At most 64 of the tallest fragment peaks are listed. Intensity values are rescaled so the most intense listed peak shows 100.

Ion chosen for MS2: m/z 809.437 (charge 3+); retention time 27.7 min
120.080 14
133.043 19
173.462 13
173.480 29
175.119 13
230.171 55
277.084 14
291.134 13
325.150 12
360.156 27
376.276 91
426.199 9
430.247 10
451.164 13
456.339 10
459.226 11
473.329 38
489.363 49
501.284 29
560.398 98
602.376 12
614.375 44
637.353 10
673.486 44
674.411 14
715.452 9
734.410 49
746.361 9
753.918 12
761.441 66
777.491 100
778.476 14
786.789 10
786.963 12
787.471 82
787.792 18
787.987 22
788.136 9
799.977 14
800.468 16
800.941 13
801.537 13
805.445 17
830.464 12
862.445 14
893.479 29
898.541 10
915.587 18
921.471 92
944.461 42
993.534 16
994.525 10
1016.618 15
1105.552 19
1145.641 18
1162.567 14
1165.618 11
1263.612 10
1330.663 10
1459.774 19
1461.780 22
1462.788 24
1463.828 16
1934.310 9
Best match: [TMT6plex]-EAALFC[Carbamidomethyl]PSGTM[Oxidation]TNQIAIK[TMT6plex]
How sure: 0.99
Modified residues: a TMT 6/10/11-plex tag on the N-terminus, carbamidomethylation on C6, oxidation on M11 and a TMT 6/10/11-plex tag on K18 | Chemical formula: C100[13C]8H178N24[15N]2O32S2 | Explained intensity: 47% | Cleavages seen: 15 of 17 | Protein: Aromatic amino acid beta-eliminating lyase/threonine aldolase domain-containing protein (CHLRE_10g423550v5, A8ICF1) | Residues: 63-80 | Order not fixed by the main ion series: E1-A2, P7-S8
Assignments:
120.080 14 imm(F)
133.043 19 imm(C(cam))
173.462 13 ?
173.480 29 ?
175.119 13 ?
230.171 55 intact tag
277.084 14 ?
291.134 13 ?
325.150 12 ?
360.156 27 ?
376.276 91 y1
426.199 9 ?
430.247 10 b2
451.164 13 ?
456.339 10 ?
459.226 11 ?
473.329 38 ?
489.363 49 y2
501.284 29 b3
560.398 98 y3
602.376 12 ?
614.375 44 b4
637.353 10 ?
673.486 44 y4
674.411 14 ?
715.452 9 ?
734.410 49 ?
746.361 9 ?
753.918 12 ?
761.441 66 b5
777.491 100 ?
778.476 14 ?
786.789 10 ?
786.963 12 ?
787.471 82 ?
787.792 18 ?
787.987 22 ?
788.136 9 ?
799.977 14 ?
800.468 16 ?
800.941 13 ?
801.537 13 y5
805.445 17 ?
830.464 12 ?
862.445 14 ?
893.479 29 a6
898.541 10 y6-NH3
915.587 18 y6
921.471 92 b6
944.461 42 ?
993.534 16 ?
994.525 10 ?
1016.618 15 y7
1105.552 19 b8
1145.641 18 y8-H2O
1162.567 14 b9
1165.618 11 ?
1263.612 10 b10
1330.663 10 ?
1459.774 19 ?
1461.780 22 ?
1462.788 24 ?
1463.828 16 ?
1934.310 9 ?

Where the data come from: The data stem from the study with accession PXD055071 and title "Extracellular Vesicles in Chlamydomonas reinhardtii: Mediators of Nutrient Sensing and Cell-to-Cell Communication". This one is from Chlamydomonas reinhardtii. Sample details: material: extracellular vesicles from culture medium. Enzymatic digestion was performed using trypsin. Instrument and fragmentation method: Orbitrap Fusion, HCD.